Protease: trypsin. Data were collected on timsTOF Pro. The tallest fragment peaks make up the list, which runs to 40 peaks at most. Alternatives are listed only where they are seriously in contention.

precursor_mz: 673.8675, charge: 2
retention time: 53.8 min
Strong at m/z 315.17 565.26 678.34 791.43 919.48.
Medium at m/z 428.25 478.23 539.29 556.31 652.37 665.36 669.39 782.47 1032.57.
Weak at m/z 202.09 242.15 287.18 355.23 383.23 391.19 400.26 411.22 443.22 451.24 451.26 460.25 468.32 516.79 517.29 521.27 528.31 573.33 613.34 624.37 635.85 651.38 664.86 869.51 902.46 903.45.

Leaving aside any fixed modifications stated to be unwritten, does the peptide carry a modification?
Modifications to report: none.

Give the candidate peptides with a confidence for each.
SNLIQIISSSER
Match confidence: very high

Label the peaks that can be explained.
y8 at 919.48, y6 at 678.34, y7 at 791.43, y5 at 565.26, b3 at 315.17, y9 at 1032.57, b4 at 428.25, b6 at 669.39, b5 at 556.31, y4 at 478.23, b7 at 782.47, b6-NH3 at 652.37, b5-NH3 at 539.29, p-NH3++ at 665.36, p-H2O++ at 664.86, a4 at 400.26, y8-H2O++ at 451.24, y3 at 391.19, y10++ at 573.33, y8++ at 460.25, b6-H2O at 651.38, internal-LIQ at 355.23, y8-NH3 at 902.46, y9++ isotope at 517.29, y9++ at 516.79, b8 at 869.51, b2 at 202.09, b4-NH3 at 411.22, a5 at 528.31, internal-LIQI at 468.32